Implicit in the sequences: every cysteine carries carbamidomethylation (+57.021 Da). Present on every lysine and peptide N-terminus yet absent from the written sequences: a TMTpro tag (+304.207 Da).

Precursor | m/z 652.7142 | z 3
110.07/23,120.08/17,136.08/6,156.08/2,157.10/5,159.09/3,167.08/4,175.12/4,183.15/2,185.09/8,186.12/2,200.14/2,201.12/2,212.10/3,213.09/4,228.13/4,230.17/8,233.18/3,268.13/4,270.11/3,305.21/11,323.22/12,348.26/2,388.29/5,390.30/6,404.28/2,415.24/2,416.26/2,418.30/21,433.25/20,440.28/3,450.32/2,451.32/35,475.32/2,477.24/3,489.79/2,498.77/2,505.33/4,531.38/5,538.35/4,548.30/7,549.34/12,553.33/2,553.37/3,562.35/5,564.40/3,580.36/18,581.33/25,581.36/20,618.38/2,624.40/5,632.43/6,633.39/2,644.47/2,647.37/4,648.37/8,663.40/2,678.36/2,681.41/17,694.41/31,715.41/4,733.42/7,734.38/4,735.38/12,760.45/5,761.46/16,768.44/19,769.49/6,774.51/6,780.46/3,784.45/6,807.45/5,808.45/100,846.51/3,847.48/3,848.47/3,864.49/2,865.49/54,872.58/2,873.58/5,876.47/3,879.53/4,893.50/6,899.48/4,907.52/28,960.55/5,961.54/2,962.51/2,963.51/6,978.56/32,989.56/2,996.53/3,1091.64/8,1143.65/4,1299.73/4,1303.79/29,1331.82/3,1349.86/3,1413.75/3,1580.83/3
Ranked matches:
  EFLNVALPSTEK (0.99)
Mods: only the fixed ones; Formula: C77[13C]14H148N16[15N]4O26; Monoisotopic mass: 1955.1225 Da; Mass error: -0.9 ppm; Share of listed intensity explained: 55%; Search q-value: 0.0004; Source protein: Gamma-tubulin complex component (Tubgcp5, A6KD27); Residues: 90-101; Observed mass: 1955.121 Da; Residues the ladder does not order: E1-F2
Ions assigned: 120.08: immonium F | 157.10: int(PS-CO) | 167.08: int(PS-H2O) | 185.09: int(PS) | 200.14: int(LN-CO) | 228.13: int(LN) | 305.21: tag ion | 433.25: y5^2 | 451.32: y1 | 489.79: y6^2 | 553.33: a2 | 562.35: y2-H2O | 580.36: y2 | 581.33: b2 | 663.40: y3-H2O | 681.41: y3 | 694.41: b3 | 768.44: y4 | 780.46: a4 | 808.45: b4 | 847.48: y5-H2O | 848.47: y5-NH3 | 865.49: y5 | 879.53: a5 | 907.52: b5 | 960.55: b6-H2O | 961.54: b6-NH3 | 978.56: b6 | 1091.64: b7

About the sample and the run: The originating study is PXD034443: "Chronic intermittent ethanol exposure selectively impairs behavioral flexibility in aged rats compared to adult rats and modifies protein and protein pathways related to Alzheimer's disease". Sample: Rattus norvegicus. The digesting enzyme was trypsin. Instrument: Q Exactive HF.